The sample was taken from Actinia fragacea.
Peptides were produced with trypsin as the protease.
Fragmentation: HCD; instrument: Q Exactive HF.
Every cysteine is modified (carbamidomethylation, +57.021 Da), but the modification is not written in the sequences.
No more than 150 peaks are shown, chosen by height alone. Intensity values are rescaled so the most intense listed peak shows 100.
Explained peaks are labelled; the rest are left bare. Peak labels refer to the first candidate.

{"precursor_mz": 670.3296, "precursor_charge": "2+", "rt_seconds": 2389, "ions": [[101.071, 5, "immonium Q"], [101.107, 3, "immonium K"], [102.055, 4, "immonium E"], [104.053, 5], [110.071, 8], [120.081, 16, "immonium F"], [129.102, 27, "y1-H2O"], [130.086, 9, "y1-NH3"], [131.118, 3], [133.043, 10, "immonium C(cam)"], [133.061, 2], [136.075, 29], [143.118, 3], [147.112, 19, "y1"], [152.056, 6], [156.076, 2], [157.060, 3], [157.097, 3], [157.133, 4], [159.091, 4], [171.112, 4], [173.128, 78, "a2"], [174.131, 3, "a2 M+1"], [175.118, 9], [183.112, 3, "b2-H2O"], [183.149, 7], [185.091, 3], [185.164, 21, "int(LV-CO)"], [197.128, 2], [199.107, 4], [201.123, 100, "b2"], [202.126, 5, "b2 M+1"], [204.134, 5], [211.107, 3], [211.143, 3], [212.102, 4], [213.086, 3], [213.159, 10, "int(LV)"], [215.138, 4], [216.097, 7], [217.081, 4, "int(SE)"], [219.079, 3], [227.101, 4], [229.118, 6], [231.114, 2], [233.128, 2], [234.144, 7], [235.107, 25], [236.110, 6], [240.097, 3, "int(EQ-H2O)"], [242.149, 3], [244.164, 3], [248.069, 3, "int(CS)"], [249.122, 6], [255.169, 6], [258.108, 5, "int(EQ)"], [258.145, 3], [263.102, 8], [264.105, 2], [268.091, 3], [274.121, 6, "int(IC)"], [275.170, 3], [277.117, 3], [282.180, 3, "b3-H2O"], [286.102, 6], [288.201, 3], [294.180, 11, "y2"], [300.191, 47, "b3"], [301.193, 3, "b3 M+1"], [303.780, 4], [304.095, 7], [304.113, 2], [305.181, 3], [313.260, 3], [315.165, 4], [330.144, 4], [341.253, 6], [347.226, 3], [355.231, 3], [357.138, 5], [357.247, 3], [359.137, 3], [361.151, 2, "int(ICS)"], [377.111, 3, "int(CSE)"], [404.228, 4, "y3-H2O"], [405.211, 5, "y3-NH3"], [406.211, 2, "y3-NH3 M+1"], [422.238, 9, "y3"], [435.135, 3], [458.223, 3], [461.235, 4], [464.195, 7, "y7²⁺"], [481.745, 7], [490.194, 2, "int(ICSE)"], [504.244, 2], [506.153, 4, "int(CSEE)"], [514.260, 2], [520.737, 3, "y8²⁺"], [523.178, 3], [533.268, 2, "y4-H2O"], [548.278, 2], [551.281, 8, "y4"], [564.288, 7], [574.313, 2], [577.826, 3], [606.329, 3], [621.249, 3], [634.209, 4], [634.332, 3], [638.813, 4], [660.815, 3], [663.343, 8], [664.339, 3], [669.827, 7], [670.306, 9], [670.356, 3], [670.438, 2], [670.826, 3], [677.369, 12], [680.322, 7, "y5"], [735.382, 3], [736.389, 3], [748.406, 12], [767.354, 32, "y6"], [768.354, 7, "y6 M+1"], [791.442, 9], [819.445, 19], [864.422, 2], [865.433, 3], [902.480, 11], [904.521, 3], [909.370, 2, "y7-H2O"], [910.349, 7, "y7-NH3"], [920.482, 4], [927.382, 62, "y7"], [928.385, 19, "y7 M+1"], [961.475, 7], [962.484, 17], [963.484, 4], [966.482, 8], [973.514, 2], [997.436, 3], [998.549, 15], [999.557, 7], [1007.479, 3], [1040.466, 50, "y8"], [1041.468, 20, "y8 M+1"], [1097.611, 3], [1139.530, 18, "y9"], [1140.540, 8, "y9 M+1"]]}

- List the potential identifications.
  SLVICSEEQFK
Assignment confidence: high

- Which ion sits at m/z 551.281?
  Ion: y4. m/z: 551.281. Corresponds to the last 4 residues (EQFK), charge 1+.

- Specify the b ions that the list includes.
  b2 and b3.